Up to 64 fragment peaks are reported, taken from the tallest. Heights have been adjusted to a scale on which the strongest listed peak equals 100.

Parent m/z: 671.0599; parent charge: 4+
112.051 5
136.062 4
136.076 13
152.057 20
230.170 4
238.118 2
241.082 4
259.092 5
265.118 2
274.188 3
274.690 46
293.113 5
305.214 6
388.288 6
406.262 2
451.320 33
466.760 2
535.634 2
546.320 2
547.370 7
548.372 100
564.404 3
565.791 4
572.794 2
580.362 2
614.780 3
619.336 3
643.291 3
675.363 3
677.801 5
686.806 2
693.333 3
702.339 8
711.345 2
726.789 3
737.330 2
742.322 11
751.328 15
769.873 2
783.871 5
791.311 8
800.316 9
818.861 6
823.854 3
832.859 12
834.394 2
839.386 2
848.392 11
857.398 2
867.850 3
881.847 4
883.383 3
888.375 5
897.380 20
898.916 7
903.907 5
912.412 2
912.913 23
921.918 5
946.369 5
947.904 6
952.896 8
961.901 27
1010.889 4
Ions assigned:
ion	m/z
y1	451.320
y2	548.372
y2^2	274.690
b1	406.262
b11^2	800.316
b12^2	881.847
b13^2	946.369
b14^2	1010.889
b3-98	546.320
b4-98	675.363
b6-98^2	466.760
b8-98^2	614.780
b9-98^2	643.291
b10-98^2	686.806
b10-18^2	726.789
b11-98^2	751.328
b11-18^2	791.311
b12-98^2	832.859
b13-98^2	897.380
b14-98^2	961.901
EE-18 internal	241.082
EE internal	259.092
EY-28 internal	265.118
EY internal	293.113
imm(Y)	136.076
cleaved tag	305.214
Rank 1: [TMTpro]-TAS[Phospho]ETRS[Phospho]EGSEYEEIPK[TMTpro] 75% or [TMTpro]-TASET[Phospho]RS[Phospho]EGSEYEEIPK[TMTpro] 10% or [TMTpro]-TAS[Phospho]ET[Phospho]RSEGSEYEEIPK[TMTpro] 5%
Same sequence; the site is what is uncertain.
Protein: Protein PRRC2A (Prrc2a, Q7TSC1)
Residues: 1081-1097
Taxon: Mus musculus

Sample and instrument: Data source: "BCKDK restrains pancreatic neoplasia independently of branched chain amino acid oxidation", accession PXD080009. Species sampled: Mus musculus. Recorded for this sample: material: pancreas tissue; extract: phosphopeptide enrichment (Fe-NTA). The protease used was trypsin. Spectra were acquired by HCD fragmentation; the instrument was Orbitrap Fusion Lumos.